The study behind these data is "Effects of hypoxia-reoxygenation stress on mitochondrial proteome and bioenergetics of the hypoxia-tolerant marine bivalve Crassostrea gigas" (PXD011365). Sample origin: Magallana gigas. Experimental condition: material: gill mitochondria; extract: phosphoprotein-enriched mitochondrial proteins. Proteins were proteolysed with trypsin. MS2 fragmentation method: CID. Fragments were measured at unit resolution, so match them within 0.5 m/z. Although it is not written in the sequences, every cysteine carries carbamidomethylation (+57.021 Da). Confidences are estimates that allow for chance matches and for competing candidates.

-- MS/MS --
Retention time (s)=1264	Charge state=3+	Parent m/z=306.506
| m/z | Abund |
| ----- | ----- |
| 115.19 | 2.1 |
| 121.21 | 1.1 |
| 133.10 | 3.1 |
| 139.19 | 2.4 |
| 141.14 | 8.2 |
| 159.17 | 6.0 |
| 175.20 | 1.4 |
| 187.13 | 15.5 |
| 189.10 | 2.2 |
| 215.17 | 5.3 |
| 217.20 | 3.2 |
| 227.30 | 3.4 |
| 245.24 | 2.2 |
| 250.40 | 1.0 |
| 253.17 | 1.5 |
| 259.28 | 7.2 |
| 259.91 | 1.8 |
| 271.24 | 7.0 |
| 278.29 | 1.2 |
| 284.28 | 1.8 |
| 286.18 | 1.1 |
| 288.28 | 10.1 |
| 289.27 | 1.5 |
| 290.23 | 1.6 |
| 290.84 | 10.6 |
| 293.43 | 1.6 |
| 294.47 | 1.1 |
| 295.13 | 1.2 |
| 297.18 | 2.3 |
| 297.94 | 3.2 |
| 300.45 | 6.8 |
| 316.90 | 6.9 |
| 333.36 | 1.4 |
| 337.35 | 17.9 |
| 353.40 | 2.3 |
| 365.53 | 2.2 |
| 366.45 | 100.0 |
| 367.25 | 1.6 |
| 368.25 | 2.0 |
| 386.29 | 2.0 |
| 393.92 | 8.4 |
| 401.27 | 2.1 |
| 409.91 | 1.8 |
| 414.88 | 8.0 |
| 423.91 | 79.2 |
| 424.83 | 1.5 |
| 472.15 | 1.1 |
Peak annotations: 159.17 a2; 187.13 b2; 259.28 y4 2+; 316.90 y5 2+; 366.45 y6 2+; 401.27 b4; 414.88 y7-H2O 2+; 423.91 y7 2+
Possible identities:
1) ADVDITKR - 0.99
Modifications: none; Formula: C38H68N12O14; Theoretical neutral mass: 916.4978 Da; Explained intensity: 63%; Backbone bonds with an ion: 4 of 7; Measured neutral mass: 916.496 Da; Order not shown by the fragments: I5-R8